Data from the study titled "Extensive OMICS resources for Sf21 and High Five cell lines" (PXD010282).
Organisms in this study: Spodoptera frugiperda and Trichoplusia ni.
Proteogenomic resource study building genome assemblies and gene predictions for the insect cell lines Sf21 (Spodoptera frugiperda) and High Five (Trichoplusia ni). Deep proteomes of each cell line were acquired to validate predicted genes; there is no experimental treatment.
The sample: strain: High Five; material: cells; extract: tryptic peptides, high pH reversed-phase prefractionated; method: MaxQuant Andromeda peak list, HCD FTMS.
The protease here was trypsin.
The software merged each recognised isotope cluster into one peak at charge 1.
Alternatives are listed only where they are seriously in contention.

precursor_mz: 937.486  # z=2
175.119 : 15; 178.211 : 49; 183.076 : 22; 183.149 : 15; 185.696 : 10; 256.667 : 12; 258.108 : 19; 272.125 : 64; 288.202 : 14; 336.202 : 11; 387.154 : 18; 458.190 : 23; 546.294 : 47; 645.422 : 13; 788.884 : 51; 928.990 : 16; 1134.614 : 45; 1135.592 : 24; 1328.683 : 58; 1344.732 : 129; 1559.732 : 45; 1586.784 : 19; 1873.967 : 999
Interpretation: ALIPSLEGRFEDEELR (highly likely, 90%)
PTMs: none | Formula: C82H132N22O28 | Calculated mass: 1872.9581 Da | Bonds covered: 4 of 15 | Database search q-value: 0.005 | Organism: Spodoptera frugiperda | Observed mass: 1872.957 Da | Order not shown by the fragments: A1-I3, P4-D12
Labelled peaks: prec at 1873.97, b_12 at 1328.68, y_13++ at 788.88, y_4 at 546.29, y_13-NH3 at 1559.73, b_14 at 1586.78, prec-NH3++ at 928.99, y_1 at 175.12, y_2 at 288.20